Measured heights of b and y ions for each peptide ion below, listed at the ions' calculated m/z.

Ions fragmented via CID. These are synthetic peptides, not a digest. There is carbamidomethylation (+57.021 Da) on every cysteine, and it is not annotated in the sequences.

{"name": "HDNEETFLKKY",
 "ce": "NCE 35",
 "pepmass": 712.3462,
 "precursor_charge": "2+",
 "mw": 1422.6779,
 "peaks": {"253.093": [9, "b2"], "310.176": [21, "y2"], "349.715": [2, "y5(2+)"], "367.136": [1, "b3"], "437.172": [1, "b7(2+)"], "438.271": [10, "y3"], "493.714": [1, "b8(2+)"], "496.179": [5, "b4"], "529.282": [7, "y8(2+)"], "551.355": [7, "y4"], "586.303": [2, "y9(2+)"], "621.809": [100, "b10(2+)"], "625.221": [8, "b5"], "643.817": [16, "y10(2+)"], "698.424": [5, "y5"], "726.269": [5, "b6"], "799.471": [7, "y6"], "873.337": [23, "b7"], "928.514": [3, "y7"], "986.421": [65, "b8"], "1057.556": [3, "y8"], "1114.516": [40, "b9"], "1171.599": [18, "y9"], "1286.626": [6, "y10"]}}

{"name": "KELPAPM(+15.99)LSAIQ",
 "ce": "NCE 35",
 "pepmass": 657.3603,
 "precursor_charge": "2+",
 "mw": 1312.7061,
 "peaks": {"258.145": [5, "b2"], "260.160": [12, "y2"], "331.198": [2, "y3"], "371.229": [49, "b3"], "418.230": [7, "y4"], "468.282": [2, "b4"], "527.784": [21, "b10(2+)"], "531.314": [6, "y5"], "539.319": [100, "b5"], "584.326": [57, "b11(2+)"], "636.372": [5, "b6"], "678.349": [2, "y6"], "775.402": [100, "y7"], "783.407": [8, "b7"], "846.439": [4, "y8"], "896.491": [20, "b8"], "943.492": [86, "y9"], "983.523": [12, "b9"], "1054.560": [36, "b10"], "1056.576": [8, "y10"], "1167.644": [89, "b11"]}}

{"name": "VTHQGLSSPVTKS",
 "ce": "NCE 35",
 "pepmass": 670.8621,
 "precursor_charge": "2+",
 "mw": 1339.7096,
 "peaks": {"234.145": [4, "y2"], "335.193": [8, "y3"], "338.182": [9, "b3"], "353.193": [1, "y7(2+)"], "409.735": [2, "y8(2+)"], "434.261": [2, "y4"], "438.245": [1, "y9(2+)"], "454.235": [4, "b9(2+)"], "466.241": [18, "b4"], "502.275": [3, "y10(2+)"], "503.769": [4, "b10(2+)"], "523.262": [6, "b5"], "531.314": [18, "y5"], "554.293": [9, "b11(2+)"], "570.804": [100, "y11(2+)"], "618.346": [70, "y6"], "621.328": [12, "y12(2+)"], "636.346": [19, "b6"], "705.378": [20, "y7"], "723.378": [8, "b7"], "810.410": [10, "b8"], "818.462": [7, "y8"], "875.483": [39, "y9"], "907.463": [3, "b9"], "1003.542": [22, "y10"], "1006.532": [37, "b10"], "1107.579": [20, "b11"], "1140.601": [4, "y11"]}}

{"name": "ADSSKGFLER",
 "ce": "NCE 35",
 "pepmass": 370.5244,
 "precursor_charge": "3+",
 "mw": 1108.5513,
 "peaks": {"175.119": [1, "y1"], "187.071": [21, "b2"], "209.126": [4, "y3(2+)"], "274.103": [2, "b3"], "304.162": [6, "y2"], "311.171": [2, "y5(2+)"], "361.135": [5, "b4"], "375.219": [1, "y6(2+)"], "417.246": [9, "y3"], "418.735": [7, "y7(2+)"], "462.251": [100, "y8(2+)"], "519.764": [19, "y9(2+)"]}}

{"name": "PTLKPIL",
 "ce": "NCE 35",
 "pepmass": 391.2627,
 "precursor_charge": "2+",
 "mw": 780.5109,
 "peaks": {"132.102": [14, "y1"], "199.108": [27, "b2"], "245.186": [2, "y2"], "269.173": [2, "b5(2+)"], "312.192": [100, "b3"], "325.715": [90, "b6(2+)"], "342.239": [23, "y3"], "342.736": [6, "y6(2+)"], "440.287": [8, "b4"], "470.334": [14, "y4"], "537.340": [4, "b5"], "583.418": [78, "y5"], "650.424": [43, "b6"], "684.465": [44, "y6"]}}

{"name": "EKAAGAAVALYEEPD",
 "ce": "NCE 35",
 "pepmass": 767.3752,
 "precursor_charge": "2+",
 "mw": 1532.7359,
 "peaks": {"231.098": [24, "y2"], "329.182": [2, "b3"], "360.140": [5, "y3"], "400.219": [2, "b4"], "489.183": [4, "y4"], "528.278": [4, "b6"], "587.809": [2, "b12(2+)"], "599.315": [5, "b7"], "652.246": [34, "y5"], "698.383": [22, "b8"], "700.856": [10, "b14(2+)"], "702.854": [2, "y14(2+)"], "836.367": [23, "y7"], "882.504": [33, "b10"], "935.436": [7, "y8"], "1006.473": [7, "y9"], "1045.568": [16, "b11"], "1134.531": [5, "y11"], "1174.610": [16, "b12"], "1205.568": [2, "y12"], "1276.606": [3, "y13"], "1303.653": [100, "b13"]}}

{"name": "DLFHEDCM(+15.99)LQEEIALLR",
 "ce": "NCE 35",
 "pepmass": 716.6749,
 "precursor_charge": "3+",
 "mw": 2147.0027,
 "peaks": {"229.118": [2, "b2"], "288.203": [21, "y2"], "321.648": [2, "b5(2+)"], "376.187": [5, "b3"], "379.161": [5, "b6(2+)"], "401.287": [48, "y3"], "422.250": [6, "y7(2+)"], "459.177": [3, "b7(2+)"], "472.324": [100, "y4"], "486.280": [15, "y8(2+)"], "513.246": [3, "b4"], "532.694": [21, "b8(2+)"], "542.822": [19, "y9(2+)"], "585.408": [81, "y5"], "589.236": [35, "b9(2+)"], "616.339": [24, "y10(2+)"], "642.288": [45, "b5"], "653.266": [61, "b10(2+)"], "696.355": [21, "y11(2+)"], "753.868": [2, "y12(2+)"], "757.315": [5, "b6"], "782.308": [50, "b12(2+)"], "838.850": [74, "b13(2+)"], "843.493": [68, "y7"], "874.369": [77, "b14(2+)"], "886.919": [6, "y14(2+)"], "917.346": [5, "b7"], "930.911": [61, "b15(2+)"], "960.453": [10, "y15(2+)"], "971.552": [19, "y8"], "987.453": [39, "b16(2+)"], "1064.381": [23, "b8"], "1084.636": [3, "y9"], "1177.465": [21, "b9"], "1231.672": [3, "y10"], "1305.524": [5, "b10"]}}

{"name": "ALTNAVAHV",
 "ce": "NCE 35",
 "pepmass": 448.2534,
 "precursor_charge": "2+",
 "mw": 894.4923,
 "peaks": {"185.128": [27, "b2"], "255.145": [8, "y2"], "286.176": [13, "b3"], "326.182": [22, "y3"], "356.193": [41, "y7(2+)"], "389.714": [46, "b8(2+)"], "400.219": [4, "b4"], "412.735": [17, "y8(2+)"], "425.251": [46, "y4"], "471.256": [20, "b5"], "496.288": [11, "y5"], "570.325": [13, "b6"], "610.331": [23, "y6"], "641.362": [4, "b7"], "711.378": [100, "y7"], "778.421": [13, "b8"]}}